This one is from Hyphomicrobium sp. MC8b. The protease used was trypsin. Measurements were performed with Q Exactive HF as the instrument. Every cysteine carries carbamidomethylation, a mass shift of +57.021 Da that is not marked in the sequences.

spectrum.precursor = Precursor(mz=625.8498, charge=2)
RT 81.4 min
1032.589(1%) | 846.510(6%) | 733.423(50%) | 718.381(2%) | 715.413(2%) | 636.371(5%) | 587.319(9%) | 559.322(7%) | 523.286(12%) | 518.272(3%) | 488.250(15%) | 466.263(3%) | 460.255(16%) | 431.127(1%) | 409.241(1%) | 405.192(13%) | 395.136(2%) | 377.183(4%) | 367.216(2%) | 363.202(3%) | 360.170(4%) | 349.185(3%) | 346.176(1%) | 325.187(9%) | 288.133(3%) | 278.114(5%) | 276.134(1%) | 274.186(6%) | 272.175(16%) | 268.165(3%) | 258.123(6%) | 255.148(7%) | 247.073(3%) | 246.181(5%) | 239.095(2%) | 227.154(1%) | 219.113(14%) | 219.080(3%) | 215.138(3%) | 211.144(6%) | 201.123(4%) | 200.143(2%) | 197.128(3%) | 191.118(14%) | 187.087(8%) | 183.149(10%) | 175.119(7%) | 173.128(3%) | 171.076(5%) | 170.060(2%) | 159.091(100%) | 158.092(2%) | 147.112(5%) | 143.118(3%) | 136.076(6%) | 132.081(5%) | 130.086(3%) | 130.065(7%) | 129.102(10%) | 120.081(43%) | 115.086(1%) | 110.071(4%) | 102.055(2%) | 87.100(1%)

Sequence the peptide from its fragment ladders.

Precursor (2+) at m/z 625.8498: neutral mass 1249.685 Da.

Here is the y series, read from the C-terminus and starting from water plus a proton (19.018):
y1 147.112: +128.094 = K
y2 246.181: +99.069 = V
y3 409.241: +163.060 = Y
y4 466.263: +57.022 = G
y5 523.286: +57.023 = G
y6 636.371: +113.085 = L/I
y7 733.423: +97.052 = P
y8 846.510: +113.087 = L/I
y9 1032.589: +186.079 = W
Delta mass, final y ion to intact peptide (MH+): 218.10 = a gap consistent with A + F

The b ions, taken from the N-terminus, build up from a proton (1.007):
b2 219.113: +218.106 = a gap consistent with A + F
b3 405.192: +186.079 = W
b4 518.272: +113.080 = L/I

The steps fix [gap 218.106]WLPLGGYVK, where a mass stands for residues that they leave open. Read L as L or I.

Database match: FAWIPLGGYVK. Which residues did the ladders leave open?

Gap 218.106 -> FA (218.106)
Calculated mass 1249.686 Da; observed 1249.685 Da.

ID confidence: very strong
Fragment assignments:
- F immonium, 120.081
- y1-H2O, 129.102
- y1-NH3, 130.086
- Y immonium, 136.076
- y1, 147.112
- W immonium, 159.091
- int(IP-CO), 183.149
- a2, 191.118
- int(IP), 211.144
- b2, 219.113
- y2, 246.181
- int(AW), 258.123
- int(PLG), 268.165
- int(GGY), 278.114
- int(PLGG), 325.187
- y7²⁺, 367.216
- int(GGYV), 377.183
- b3, 405.192
- y3, 409.241
- y4, 466.263
- int(PLGGY), 488.250
- b4, 518.272
- y5, 523.286
- int(PLGGYV), 587.319
- y6, 636.371
- y7, 733.423
- y8, 846.510
- y9, 1032.589